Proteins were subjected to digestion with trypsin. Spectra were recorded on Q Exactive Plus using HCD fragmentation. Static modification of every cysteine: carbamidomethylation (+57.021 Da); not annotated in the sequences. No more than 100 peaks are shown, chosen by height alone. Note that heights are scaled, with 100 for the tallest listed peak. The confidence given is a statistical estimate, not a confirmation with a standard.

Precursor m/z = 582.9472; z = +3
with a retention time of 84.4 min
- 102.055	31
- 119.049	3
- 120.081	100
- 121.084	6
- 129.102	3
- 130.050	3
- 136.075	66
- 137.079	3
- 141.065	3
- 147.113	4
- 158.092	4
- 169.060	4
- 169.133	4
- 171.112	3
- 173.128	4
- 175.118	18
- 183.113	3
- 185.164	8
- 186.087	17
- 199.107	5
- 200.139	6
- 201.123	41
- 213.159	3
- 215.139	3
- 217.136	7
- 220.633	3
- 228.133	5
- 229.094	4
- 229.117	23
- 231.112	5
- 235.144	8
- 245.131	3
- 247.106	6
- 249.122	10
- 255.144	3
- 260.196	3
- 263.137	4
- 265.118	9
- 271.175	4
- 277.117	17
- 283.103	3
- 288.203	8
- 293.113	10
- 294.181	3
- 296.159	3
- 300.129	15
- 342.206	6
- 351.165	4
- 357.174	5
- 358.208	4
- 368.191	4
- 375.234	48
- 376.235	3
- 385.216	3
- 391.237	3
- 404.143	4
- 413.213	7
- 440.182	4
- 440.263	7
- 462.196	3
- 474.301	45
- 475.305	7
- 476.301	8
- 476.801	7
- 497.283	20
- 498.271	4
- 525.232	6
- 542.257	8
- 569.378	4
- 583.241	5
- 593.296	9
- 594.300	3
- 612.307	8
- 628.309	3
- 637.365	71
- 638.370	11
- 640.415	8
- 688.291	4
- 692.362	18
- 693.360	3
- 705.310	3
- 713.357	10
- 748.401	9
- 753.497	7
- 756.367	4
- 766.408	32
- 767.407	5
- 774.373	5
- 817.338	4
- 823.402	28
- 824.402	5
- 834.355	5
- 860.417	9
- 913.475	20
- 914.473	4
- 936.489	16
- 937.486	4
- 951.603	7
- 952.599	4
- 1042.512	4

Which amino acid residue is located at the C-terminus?
Arginine, R.

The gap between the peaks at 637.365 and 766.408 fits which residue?
Taking the difference yields 129.043, in agreement with glutamate (E), residue mass 129.043.

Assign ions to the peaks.
y1+ (175.118) | y2+ (288.203) | y3+ (375.234) | y4+ (474.301) | y5+ (637.365) | y6+ (766.408) | y7+ (913.475) | y8+ (1042.512) | b2+ (186.087) | b3+ (300.129) | b4+ (413.213) | b5+ (542.257) | b6+ (705.310) | b7+ (834.355) | y2-NH3+ (271.175) | y3-NH3+ (358.208) | y6-H2O+ (748.401) | b2-NH3+ (169.060) | b3-NH3+ (283.103) | b5-NH3+ (525.232) | b6-NH3+ (688.291) | b7-NH3+ (817.338) | a2+ (158.092) | a4+ (385.216) | SL-CO internal (173.128) | SL-H2O internal (183.113) | NI-CO internal (200.139) | SL internal (201.123) | NI internal (228.133) | NN internal (229.094) | YV-CO internal (235.144) | EF-CO internal (249.122) | YV internal (263.137) | EY-CO internal (265.118) | EF internal (277.117) | EY internal (293.113) | NIE internal (357.174) | YEF internal (440.182) | imm. E (102.055) | imm. F (120.081) | imm. Y (136.075) | imm. F 13C (121.084) | imm. Y 13C (137.079) | y3+ 13C (376.235) | y4+ 13C (475.305) | y5+ 13C (638.370) | y6+ 13C (767.407) | y7+ 13C (914.473)

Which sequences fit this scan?
ANNIEYEFEYVSLR
Conf.: confident, 99%

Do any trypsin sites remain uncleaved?
No missed sites.

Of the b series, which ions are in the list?
b2, b3, b4, b5, b6 and b7.